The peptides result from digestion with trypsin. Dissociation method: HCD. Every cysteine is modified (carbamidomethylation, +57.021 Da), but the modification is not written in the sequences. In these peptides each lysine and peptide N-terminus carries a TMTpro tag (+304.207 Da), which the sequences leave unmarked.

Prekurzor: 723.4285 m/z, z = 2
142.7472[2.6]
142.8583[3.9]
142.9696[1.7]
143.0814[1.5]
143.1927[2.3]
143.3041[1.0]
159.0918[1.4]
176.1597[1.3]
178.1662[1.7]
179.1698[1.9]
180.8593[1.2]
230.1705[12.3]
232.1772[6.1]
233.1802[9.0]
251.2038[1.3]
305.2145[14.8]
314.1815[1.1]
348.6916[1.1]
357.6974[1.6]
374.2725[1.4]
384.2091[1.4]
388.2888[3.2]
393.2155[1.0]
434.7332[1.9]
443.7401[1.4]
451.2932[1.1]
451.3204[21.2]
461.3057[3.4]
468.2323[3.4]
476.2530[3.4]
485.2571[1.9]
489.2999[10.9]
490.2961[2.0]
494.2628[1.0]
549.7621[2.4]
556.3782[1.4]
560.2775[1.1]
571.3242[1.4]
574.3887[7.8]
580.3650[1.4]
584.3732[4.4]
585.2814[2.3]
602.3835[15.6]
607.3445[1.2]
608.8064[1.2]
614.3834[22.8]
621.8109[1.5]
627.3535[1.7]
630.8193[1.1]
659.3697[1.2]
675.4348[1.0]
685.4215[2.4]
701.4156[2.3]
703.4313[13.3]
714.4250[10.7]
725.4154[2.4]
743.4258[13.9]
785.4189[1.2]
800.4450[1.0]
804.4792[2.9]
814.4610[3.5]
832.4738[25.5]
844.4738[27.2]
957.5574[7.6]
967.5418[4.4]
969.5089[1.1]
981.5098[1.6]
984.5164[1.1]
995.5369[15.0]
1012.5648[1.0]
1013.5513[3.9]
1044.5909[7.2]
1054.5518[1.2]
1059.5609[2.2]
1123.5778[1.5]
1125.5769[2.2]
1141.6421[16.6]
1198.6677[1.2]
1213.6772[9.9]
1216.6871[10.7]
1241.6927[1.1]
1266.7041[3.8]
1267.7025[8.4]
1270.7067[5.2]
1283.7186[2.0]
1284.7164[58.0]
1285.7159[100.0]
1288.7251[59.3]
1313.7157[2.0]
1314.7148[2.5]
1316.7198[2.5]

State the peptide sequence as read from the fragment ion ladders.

Neutral precursor mass: 1444.842 Da, from m/z 723.4285 at charge 2+.

Starting from water plus a proton (19.018), the y series reads from the C-terminus:
y1 451.3204: +432.3026 = K(+304.21)
y2 614.3834: +163.0630 = Y
y3 743.4258: +129.0424 = E
y4 844.4738: +101.0480 = T
y5 957.5574: +113.0836 = L/I
y6 1044.5909: +87.0335 = S
Mass difference, last y ion to MH+: 401.26 = P with the terminal +304.21

In the b series, reading runs from the N-terminus and begins at a proton (1.007):
b2 489.2999: +488.2926 = possibly P + S, after taking off the terminal +304.21
b3 602.3835: +113.0836 = L/I
b4 703.4313: +101.0478 = T
b5 832.4738: +129.0425 = E
b6 995.5369: +163.0631 = Y
Between the last b ion and the whole peptide (MH+ - H2O): 432.30 = K(+304.21)

PSLTEYK is the matched peptide, and its calculated mass is 1444.842 Da. The steps do not tell L from I, so the letters chosen there are not shown by the ladders.

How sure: 99%
Matched peaks: 305.2145 (cleaved tag); 374.2725 (a1+); 451.3204 (y1+); 461.3057 (a2+); 489.2999 (b2+); 574.3887 (a3+); 584.3732 (b3-H2O+); 602.3835 (b3+); 614.3834 (y2+); 675.4348 (a4+); 685.4215 (b4-H2O+); 703.4313 (b4+); 714.4250 (precursor-H2O++); 725.4154 (y3-H2O+); 743.4258 (y3+); 804.4792 (a5+); 814.4610 (b5-H2O+); 832.4738 (b5+); 844.4738 (y4+); 957.5574 (y5+); 967.5418 (a6+); 995.5369 (b6+); 1044.5909 (y6+)